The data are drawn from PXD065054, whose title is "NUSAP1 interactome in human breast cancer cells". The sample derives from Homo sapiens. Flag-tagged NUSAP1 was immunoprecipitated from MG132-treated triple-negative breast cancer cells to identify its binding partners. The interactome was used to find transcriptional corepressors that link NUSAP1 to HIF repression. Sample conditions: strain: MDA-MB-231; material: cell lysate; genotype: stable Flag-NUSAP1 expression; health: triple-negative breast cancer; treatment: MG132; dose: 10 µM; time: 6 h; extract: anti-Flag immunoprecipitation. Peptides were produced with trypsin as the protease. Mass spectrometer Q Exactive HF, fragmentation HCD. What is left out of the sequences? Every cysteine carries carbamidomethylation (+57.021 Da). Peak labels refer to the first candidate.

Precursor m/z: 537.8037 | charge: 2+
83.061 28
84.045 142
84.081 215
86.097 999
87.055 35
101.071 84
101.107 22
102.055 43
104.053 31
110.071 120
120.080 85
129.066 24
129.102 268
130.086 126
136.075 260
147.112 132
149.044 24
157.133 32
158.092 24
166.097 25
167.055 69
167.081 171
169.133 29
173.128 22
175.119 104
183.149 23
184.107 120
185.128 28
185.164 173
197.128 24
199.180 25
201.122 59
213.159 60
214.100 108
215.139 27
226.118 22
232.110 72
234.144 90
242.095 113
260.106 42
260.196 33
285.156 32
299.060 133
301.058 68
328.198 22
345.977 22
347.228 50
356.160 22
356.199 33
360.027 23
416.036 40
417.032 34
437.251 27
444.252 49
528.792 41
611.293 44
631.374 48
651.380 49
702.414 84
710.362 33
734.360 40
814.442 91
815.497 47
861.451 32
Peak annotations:
147.112,y1 +K
234.144,y2 +S
347.228,y3 +L
631.374,y6 +ANV
702.414,y7 +A
815.497,y8 +I
260.106,b2 +QM
129.102,y1-18
130.086,y1-17
242.095,b2-18
356.160,b3-17
611.293,b6-18
710.362,b7-18
101.071,a1
232.110,a2
528.792,prec-18^2
285.156,int. ANV
84.045,immonium Q-17
84.081,immonium K-17
86.097,immonium L/I
87.055,immonium N
101.107,immonium K
104.053,immonium M
Best candidate: QMIAANVLSK
How sure: 99%
Theoretical neutral mass: 1073.5903 Da
Error: +2.4 ppm
Bond coverage: 6 of 9
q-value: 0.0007
From protein: ATP-dependent RNA helicase DHX8 (DHX8, Q14562)
Location: 404-413
Taxon: Homo sapiens
Observed mass: 1073.593 Da